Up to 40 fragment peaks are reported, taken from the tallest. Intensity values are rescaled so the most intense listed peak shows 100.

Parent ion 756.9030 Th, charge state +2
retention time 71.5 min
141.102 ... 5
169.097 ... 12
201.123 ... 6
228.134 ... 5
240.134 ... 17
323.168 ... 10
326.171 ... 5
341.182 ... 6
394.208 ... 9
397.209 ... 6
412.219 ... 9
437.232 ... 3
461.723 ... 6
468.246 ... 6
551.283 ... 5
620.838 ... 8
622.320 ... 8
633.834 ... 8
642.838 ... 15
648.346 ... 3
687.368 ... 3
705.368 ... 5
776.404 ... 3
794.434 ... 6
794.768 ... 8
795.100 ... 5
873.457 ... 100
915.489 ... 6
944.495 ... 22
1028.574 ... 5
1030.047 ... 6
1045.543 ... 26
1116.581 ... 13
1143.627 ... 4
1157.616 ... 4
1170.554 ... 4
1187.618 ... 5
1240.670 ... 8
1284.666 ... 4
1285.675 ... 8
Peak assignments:
ion	m/z
internal-PA-CO	141.10
internal-PA	169.10
a2	201.12
internal-PAA	240.13
b3	326.17
internal-PAAT	341.18
internal-PAGPA	394.21
b4	397.21
internal-PAATA	412.22
y9²⁺	437.23
b5	468.25
b7-H2O	622.32
y14-H2O²⁺	633.83
y14²⁺	642.84
y6	648.35
y7	705.37
y8	776.40
y9	873.46
y10	944.50
y11	1045.54
y12	1116.58
y13	1187.62
y14	1284.67
What it could be: {"DLPAATAPAGPASFAR": "fairly confident, 90%"}
Calculated monoisotopic mass: 1511.7732 Da
Precursor error: +12.0 ppm
Matched intensity: 75%
Cleavages seen: 9 of 15
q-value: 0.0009
Precursor neutral mass: 1511.791 Da
Order not shown by the fragments: D1-L2, P11-R16

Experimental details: The sample is from Rattus norvegicus. Sample conditions: strain: BXH6 recombinant inbred; material: liver; genotype: wild type. Proteins were digested with trypsin. Mass spectrometer Orbitrap Exploris 480, fragmentation HCD.